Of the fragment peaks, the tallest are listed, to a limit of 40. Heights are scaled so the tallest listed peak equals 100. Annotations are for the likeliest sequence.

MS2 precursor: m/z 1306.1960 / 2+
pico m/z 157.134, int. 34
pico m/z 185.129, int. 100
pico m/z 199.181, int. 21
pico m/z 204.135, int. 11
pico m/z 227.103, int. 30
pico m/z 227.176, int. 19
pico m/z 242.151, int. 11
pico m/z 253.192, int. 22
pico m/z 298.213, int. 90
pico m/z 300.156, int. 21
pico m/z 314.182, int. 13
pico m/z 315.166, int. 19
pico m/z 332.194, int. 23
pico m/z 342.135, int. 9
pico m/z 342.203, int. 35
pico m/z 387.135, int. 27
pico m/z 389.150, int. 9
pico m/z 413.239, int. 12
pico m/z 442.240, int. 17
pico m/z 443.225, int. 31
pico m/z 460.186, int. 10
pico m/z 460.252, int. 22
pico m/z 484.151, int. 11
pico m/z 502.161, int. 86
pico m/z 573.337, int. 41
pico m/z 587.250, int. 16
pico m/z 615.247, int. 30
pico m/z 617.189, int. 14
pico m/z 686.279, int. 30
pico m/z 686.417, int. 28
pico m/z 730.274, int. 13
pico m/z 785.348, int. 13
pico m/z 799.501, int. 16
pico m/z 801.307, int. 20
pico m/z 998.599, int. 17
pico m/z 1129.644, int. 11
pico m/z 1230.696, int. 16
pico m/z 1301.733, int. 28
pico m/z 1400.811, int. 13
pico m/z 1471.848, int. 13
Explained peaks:
ion	m/z
y2	204.135
y3	332.194
y4	460.252
y5	573.337
y6	686.417
y7	799.501
y9	998.599
y10	1129.644
y11	1230.696
y12	1301.733
y13	1400.811
y14	1471.848
b2	185.129
b3	298.213
y3-H2O	314.182
y3-NH3	315.166
y4-H2O	442.240
y4-NH3	443.225
a2	157.134
LI-CO internal	199.181
PE internal	227.103
LI internal	227.176
QL internal	242.151
DIA internal	300.156
IID internal	342.203
PEC[+57.0215] internal	387.135
C[+57.0215]DI internal	389.150
C[+57.0215]DIA internal	460.186
DPEC[+57.0215] internal	502.161
PEC[+57.0215]DI internal	615.247
PEC[+57.0215]DIA internal	686.279
Best candidate: ALIIDPEC[+57.0215]DIAVATMAQLLLQQGK (very strong, 99%)
Formula: C114H195N29O36S2; Mass error: +0.5 ppm; Intensity explained: 87%; Backbone bonds with an ion: 14 of 23; Source protein: Mitochondrial import receptor subunit tom70 (tom70, P23231); Residues: 543-566; Residues whose order the peaks leave open: A1-L2, I4-I10, A16-Q17, G23-K24

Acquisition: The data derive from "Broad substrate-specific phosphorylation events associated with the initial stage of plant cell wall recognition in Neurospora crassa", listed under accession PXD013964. Sampled organism(s): Neurospora crassa. Protease: trypsin. For these measurements the instrument was Q Exactive.